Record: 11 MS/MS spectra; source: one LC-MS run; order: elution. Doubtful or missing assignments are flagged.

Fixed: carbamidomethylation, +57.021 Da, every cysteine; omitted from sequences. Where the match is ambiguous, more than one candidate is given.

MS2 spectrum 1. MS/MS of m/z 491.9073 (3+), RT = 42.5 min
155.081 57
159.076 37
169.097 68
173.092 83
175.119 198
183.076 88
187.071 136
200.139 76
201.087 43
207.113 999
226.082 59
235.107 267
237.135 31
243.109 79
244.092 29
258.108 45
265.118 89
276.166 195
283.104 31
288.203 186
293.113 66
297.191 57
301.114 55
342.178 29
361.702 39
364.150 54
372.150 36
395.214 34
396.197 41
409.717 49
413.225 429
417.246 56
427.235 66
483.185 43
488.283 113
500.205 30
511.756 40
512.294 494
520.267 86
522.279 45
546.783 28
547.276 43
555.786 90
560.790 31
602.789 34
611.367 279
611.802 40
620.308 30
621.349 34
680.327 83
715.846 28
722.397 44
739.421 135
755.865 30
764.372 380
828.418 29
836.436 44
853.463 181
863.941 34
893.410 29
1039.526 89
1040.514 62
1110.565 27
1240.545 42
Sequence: AYEAGENQVVHTR (0.99)
Chemical formula: C62H96N20O22
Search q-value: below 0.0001
Ions assigned: 175.119: y1; 276.166: y2; 413.225: y3; 512.294: y4; 611.367: y5; 739.421: y6; 853.463: y7; 427.235: y7 2+; 1039.526: y9; 520.267: y9 2+; 1110.565: y10; 555.786: y10 2+; 620.308: y11 2+; 235.107: b2; 364.150: b3; 395.214: y3-H2O; 396.197: y3-NH3; 722.397: y6-NH3; 361.702: y6-NH3 2+; 836.436: y7-NH3; 511.756: y9-NH3 2+; 546.783: y10-H2O 2+; 547.276: y10-NH3 2+; 159.076: int GE-CO; 173.092: int EA-CO; 183.076: int EA-H2O; 187.071: int GE; 201.087: int EA; 226.082: int EN-H2O; 237.135: int VH; 243.109: int NQ; 244.092: int EN; 258.108: int EAG; 265.118: int YE-CO; 283.104: int GEN-H2O; 293.113: int YE; 301.114: int GEN; 342.178: int NQV; 372.150: int ENQ

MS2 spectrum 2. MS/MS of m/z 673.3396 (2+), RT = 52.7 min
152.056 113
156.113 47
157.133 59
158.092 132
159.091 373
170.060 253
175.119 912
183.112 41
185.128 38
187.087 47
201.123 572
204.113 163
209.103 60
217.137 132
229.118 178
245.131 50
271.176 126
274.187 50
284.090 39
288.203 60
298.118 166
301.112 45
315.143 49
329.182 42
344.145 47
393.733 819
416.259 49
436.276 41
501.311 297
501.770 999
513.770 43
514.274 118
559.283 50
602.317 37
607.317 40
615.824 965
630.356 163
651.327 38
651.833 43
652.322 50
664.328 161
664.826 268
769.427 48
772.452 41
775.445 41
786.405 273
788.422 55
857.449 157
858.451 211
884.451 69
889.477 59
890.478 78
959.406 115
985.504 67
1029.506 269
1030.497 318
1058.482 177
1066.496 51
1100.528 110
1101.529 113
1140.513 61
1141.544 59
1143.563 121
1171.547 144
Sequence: DLDTDREGGVIR (0.99)
Chemical formula: C54H92N18O22
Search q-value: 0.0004
Ions assigned: 175.119: y1; 288.203: y2; 501.311: y5; 630.356: y6; 393.733: y7 2+; 501.770: y9 2+; 559.283: y10 2+; 615.824: y11 2+; 229.118: b2; 344.145: b3; 959.406: b9; 1058.482: b10; 158.092: y1-NH3; 271.176: y2-NH3; 769.427: y7-NH3; 884.451: y8-NH3; 985.504: y9-NH3; 1100.528: y10-NH3; 607.317: y11-NH3 2+; 201.123: a2; 664.328: prec-H2O 2+; 664.826: prec-NH3 2+; 1101.529: y10-NH3 iso1

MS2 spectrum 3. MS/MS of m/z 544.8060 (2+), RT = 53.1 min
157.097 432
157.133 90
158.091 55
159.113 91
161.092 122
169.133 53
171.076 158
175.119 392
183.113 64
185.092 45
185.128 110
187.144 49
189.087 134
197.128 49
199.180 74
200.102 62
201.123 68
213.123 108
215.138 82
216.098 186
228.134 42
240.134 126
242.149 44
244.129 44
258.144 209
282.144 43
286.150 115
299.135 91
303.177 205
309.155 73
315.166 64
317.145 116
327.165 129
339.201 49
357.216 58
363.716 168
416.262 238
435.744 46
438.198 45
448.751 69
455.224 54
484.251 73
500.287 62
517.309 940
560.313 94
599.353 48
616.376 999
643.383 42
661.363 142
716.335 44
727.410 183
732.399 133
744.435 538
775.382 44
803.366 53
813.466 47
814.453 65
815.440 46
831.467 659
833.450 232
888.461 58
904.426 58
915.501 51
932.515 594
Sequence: GVTSQVTLQR (0.99)
Chemical formula: C45H81N15O16
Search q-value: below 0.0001
Ions assigned: 175.119: y1; 303.177: y2; 416.262: y3; 517.309: y4; 616.376: y5; 744.435: y6; 831.467: y7; 932.515: y8; 157.097: b2; 258.144: b3; 158.091: y1-NH3; 286.150: y2-NH3; 500.287: y4-NH3; 599.353: y5-NH3; 727.410: y6-NH3; 363.716: y6-H2O 2+; 240.134: b3-H2O; 327.165: b4-H2O; 455.224: b5-H2O; 161.092: int TS-CO; 171.076: int TS-H2O; 183.113: int VT-H2O; 187.144: int TL-CO; 189.087: int TS; 197.128: int TL-H2O; 201.123: int VT; 215.138: int TL; 216.098: int SQ; 228.134: int QV; 242.149: int LQ; 299.135: int TSQ-H2O; 315.166: int SQV; 317.145: int TSQ
Looks chimeric with: AAITATGAGSIR, 2+, precursor 544.81. Ions: 357.216: b4; 560.313: y6; 661.363: y7; 732.399: y8; 833.450: y9

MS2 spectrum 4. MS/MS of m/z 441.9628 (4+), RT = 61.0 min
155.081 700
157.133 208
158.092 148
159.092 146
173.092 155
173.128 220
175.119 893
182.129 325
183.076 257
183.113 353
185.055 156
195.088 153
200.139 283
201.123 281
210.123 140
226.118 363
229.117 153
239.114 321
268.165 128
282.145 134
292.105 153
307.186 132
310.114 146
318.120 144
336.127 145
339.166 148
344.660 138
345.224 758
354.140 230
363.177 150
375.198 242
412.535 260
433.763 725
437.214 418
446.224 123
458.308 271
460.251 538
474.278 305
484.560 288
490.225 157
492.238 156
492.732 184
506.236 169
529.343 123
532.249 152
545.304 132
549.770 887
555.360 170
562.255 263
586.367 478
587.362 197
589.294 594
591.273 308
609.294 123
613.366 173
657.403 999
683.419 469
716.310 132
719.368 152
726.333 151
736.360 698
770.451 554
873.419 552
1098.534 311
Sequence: EAIDTHPQHFEDAVR (0.99)
Chemical formula: C76H113N23O26
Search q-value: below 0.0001
Ions assigned: 175.119: y1; 345.224: y3; 460.251: y4; 589.294: y5; 736.360: y6; 873.419: y7; 437.214: y7 2+; 1098.534: y9; 549.770: y9 2+; 412.535: y10 3+; 726.333: y12 2+; 484.560: y12 3+; 158.092: y1-NH3; 492.238: y8-H2O 2+; 492.732: y8-NH3 2+; 609.294: y10-H2O 2+; 183.076: b2-H2O; 506.236: b9-H2O 2+; 173.092: a2; 201.123: int ID-CO; 226.118: int PQ; 229.117: int ID; 239.114: int TH; 354.140: int DTH; 363.177: int HPQ
Looks chimeric with: QVAGALGLR, 2+, precursor 442.77. Ions: 458.308: y4; 529.343: y5; 586.367: y6; 657.403: y7

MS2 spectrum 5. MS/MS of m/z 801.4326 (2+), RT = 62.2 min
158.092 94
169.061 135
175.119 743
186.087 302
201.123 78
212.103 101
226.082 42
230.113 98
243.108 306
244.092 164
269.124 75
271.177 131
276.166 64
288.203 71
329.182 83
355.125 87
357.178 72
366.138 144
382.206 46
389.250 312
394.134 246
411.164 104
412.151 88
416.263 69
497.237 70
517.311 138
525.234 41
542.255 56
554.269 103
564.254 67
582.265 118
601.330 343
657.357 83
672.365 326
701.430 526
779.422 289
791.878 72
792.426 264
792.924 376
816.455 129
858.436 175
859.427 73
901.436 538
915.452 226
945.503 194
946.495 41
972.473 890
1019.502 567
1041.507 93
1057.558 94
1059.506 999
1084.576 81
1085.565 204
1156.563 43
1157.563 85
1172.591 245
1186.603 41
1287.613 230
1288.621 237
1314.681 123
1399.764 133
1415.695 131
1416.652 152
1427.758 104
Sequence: LGTTQREDAITQLR (0.99)
Chemical formula: C66H116N22O24
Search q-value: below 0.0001
Ions assigned: 175.119: y1; 288.203: y2; 416.263: y3; 517.311: y4; 701.430: y6; 816.455: y7; 945.503: y8; 657.357: b6; 901.436: b8; 972.473: b9; 1085.565: b10; 1186.603: b11; 1314.681: b12; 1427.758: b13; 158.092: y1-NH3; 271.177: y2-NH3; 1084.576: y9-NH3; 1057.558: a10; 792.426: prec-H2O 2+; 792.924: prec-NH3 2+
Looks chimeric with: GQGADLSGGGEAPDLTR, 2+, precursor 800.88. Ions: 186.087: b2; 243.108: b3; 276.166: y2; 389.250: y3; 542.255: b6; 601.330: y5; 672.365: y6; 858.436: y8; 915.452: y9; 1059.506: y11; 1172.591: y12; 1287.613: y13

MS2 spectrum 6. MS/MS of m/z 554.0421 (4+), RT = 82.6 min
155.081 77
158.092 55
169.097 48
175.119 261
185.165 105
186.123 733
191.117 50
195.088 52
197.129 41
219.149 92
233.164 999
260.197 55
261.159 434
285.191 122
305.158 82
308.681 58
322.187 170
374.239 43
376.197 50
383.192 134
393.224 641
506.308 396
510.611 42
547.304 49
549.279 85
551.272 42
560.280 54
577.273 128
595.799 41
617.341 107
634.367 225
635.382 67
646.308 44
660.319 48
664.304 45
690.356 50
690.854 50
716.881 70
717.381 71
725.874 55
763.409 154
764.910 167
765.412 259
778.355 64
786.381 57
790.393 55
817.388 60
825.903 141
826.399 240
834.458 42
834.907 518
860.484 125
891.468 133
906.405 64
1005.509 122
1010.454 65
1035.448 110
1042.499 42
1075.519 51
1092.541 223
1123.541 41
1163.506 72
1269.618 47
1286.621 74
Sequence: FLVGKPGLDGHSNGAEQIAFR (0.99)
Chemical formula: C99H153N29O29
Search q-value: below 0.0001
Ions assigned: 175.119: y1; 322.187: y2; 393.224: y3; 506.308: y4; 634.367: y5; 763.409: y6; 891.468: y8; 1005.509: y9; 1092.541: y10; 1286.621: y12; 786.381: y15 2+; 834.907: y16 2+; 261.159: b2; 690.356: b14 2+; 725.874: b15 2+; 790.393: b16 2+; 158.092: y1-NH3; 305.158: y2-NH3; 376.197: y3-NH3; 617.341: y5-NH3; 1075.519: y10-NH3; 825.903: y16-H2O 2+; 826.399: y16-NH3 2+; 233.164: a2; 155.081: int PG; 186.123: int GK; 195.088: int GH; 285.191: int VGK; 383.192: int PGLD; 577.273: int PGLDGH; 690.854: b14 2+ iso1

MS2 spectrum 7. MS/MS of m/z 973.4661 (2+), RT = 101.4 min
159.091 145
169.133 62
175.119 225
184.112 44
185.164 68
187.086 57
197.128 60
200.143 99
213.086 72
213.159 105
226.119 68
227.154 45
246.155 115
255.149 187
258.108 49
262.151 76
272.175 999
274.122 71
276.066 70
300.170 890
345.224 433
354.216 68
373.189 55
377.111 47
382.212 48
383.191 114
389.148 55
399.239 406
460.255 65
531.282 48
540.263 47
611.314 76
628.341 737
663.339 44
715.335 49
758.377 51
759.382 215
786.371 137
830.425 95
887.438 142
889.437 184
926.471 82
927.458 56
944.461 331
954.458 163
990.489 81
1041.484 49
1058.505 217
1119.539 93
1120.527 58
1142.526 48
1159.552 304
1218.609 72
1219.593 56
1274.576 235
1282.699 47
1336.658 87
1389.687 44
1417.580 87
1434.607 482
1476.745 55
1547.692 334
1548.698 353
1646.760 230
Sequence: WIVLCDTNGGAMPADVAR (0.99)
Chemical formula: C83H132N24O26S2
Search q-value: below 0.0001
Ions assigned: 175.119: y1; 246.155: y2; 345.224: y3; 460.255: y4; 531.282: y5; 628.341: y6; 759.382: y7; 830.425: y8; 887.438: y9; 944.461: y10; 1058.505: y11; 1159.552: y12; 1274.576: y13; 1434.607: y14; 1547.692: y15; 1646.760: y16; 300.170: b2; 399.239: b3; 611.314: y6-NH3; 1142.526: y12-NH3; 1417.580: y14-NH3; 1041.484: b9-H2O; 272.175: a2; 185.164: int IV-CO; 213.159: int IV; 274.122: int LC; 276.066: int CD; 373.189: int VLC; 377.111: int CDT; 383.191: int PADV; 389.148: int LCD; 159.091: Imm-W; 1548.698: y15 iso1

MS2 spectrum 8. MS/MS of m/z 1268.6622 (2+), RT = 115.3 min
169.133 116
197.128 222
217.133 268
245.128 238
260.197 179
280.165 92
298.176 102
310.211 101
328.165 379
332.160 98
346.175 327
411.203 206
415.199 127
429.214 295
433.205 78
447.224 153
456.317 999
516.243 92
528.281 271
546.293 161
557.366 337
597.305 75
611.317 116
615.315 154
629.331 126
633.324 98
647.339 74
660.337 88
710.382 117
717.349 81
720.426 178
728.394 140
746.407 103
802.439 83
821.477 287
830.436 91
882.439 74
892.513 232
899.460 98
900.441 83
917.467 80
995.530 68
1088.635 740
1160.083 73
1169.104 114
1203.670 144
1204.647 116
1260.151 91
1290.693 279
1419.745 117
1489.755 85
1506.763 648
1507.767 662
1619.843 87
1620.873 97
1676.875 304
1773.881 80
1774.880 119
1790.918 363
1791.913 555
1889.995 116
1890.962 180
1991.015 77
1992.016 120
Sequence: LSPFTTVNGISESDPVATYTPVIK (0.99)
Chemical formula: C115H182N26O38
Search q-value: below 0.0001
Ions assigned: 260.197: y2; 456.317: y4; 557.366: y5; 720.426: y6; 821.477: y7; 892.513: y8; 1088.635: y10; 1203.670: y11; 1290.693: y12; 1419.745: y13; 1506.763: y14; 1619.843: y15; 1676.875: y16; 1790.918: y17; 1889.995: y18; 1991.015: y19; 298.176: b3; 546.293: b5; 647.339: b6; 746.407: b7; 917.467: b9; 1773.881: y17-NH3; 1160.083: y22-NH3 2+; 280.165: b3-H2O; 528.281: b5-H2O; 629.331: b6-H2O; 728.394: b7-H2O; 899.460: b9-H2O; 900.441: b9-NH3; 1260.151: prec-NH3 2+; 169.133: int PV-CO; 197.128: int PV; 217.133: int PF-CO; 245.128: int PF; 310.211: int PVI; 328.165: int PFT-H2O; 332.160: int SPF; 346.175: int PFT; 433.205: int SPFT; 447.224: int PFTT; 633.324: int PVATYT; 660.337: int PFTTVN; 1507.767: y14 iso1; 1774.880: y17-NH3 iso1; 1791.913: y17 iso1; 1992.016: y19 iso1

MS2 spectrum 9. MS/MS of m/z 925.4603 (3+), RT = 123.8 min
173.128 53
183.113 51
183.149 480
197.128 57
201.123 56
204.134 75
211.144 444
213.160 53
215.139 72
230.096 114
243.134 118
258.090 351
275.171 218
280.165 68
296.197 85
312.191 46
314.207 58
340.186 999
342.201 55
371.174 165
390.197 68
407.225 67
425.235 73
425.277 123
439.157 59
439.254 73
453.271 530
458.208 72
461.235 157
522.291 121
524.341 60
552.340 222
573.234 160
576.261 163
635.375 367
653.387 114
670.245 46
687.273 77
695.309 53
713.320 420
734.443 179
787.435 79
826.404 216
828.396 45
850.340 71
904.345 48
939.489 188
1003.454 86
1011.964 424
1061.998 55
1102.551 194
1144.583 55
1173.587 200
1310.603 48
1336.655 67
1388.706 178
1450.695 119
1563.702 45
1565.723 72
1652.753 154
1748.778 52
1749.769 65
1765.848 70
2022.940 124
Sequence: PLEIVTVPCLSDNYAYLIHDADAGK (0.99)
Chemical formula: C124H192N30O40S
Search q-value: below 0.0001
Ions assigned: 204.134: y2; 275.171: y3; 390.197: y4; 461.235: y5; 576.261: y6; 713.320: y7; 826.404: y8; 939.489: y9; 1102.551: y10; 1173.587: y11; 1336.655: y12; 1450.695: y13; 1565.723: y14; 1652.753: y15; 1765.848: y16; 1011.964: y18 2+; 211.144: b2; 340.186: b3; 453.271: b4; 552.340: b5; 653.387: b6; 695.309: y7-H2O; 1003.454: y18-NH3 2+; 635.375: b6-H2O; 734.443: b7-H2O; 183.149: a2; 312.191: a3; 425.277: a4; 524.341: a5; 173.128: int VT-CO; 183.113: int VT-H2O; 197.128: int VP; 201.123: int VT; 213.160: int IV; 215.139: int LE-CO; 230.096: int PC-CO; 243.134: int LE; 258.090: int PC; 296.197: int IVT-H2O; 314.207: int IVT; 342.201: int EIV; 371.174: int PCL; 439.157: int HDAD; 458.208: int TVPC; 573.234: int PCLSD; 687.273: int PCLSDN

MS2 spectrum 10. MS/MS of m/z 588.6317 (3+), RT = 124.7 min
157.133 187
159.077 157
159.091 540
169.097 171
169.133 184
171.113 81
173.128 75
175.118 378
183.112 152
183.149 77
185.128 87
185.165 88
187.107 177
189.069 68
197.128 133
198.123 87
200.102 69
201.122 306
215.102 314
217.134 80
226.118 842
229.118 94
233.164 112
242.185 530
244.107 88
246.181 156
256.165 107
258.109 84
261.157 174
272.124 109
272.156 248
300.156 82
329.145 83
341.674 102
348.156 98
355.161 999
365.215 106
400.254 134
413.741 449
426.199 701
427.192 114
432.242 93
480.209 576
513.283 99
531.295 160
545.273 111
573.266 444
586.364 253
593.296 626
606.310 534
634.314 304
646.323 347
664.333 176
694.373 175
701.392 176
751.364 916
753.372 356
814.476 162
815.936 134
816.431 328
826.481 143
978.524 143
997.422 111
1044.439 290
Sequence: VDIPQEAFISALKMDS (0.90)
Chemical formula: C78H126N18O26S
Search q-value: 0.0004
Ions assigned: 480.209: y4; 593.296: y5; 664.333: y6; 751.364: y7; 606.310: y11 2+; 215.102: b2; 753.372: b7; 646.323: y6-H2O; 187.107: a2; 329.145: int QEA; 348.156: int EAF; 355.161: int PQE; 400.254: int SALK; 426.199: int PQEA; 573.266: int PQEAF

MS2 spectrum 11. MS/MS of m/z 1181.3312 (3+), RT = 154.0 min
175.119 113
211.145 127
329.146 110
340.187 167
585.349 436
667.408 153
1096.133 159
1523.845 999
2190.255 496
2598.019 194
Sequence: LEDGGVAVAGATVIVPLETLLPAQLTISIDGAPGKR (0.60) / something unlisted (0.40)
Ions assigned: 175.119: y1; 585.349: y6; 1523.845: y15; 2190.255: y21; 211.145: int PL; 329.146: int DGGV; 340.187: int PLE

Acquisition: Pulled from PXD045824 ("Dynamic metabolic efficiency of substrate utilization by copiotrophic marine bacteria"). Organisms in this study: Alteromonas macleodii and Ruegeria pomeroyi DSS-3. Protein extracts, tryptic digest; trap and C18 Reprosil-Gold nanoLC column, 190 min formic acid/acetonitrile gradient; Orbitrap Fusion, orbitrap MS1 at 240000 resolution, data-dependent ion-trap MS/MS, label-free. Sample details: strain: DSS-3; material: cells; medium: acetate. Digestion: trypsin. Mass spectrometer used: Orbitrap Fusion.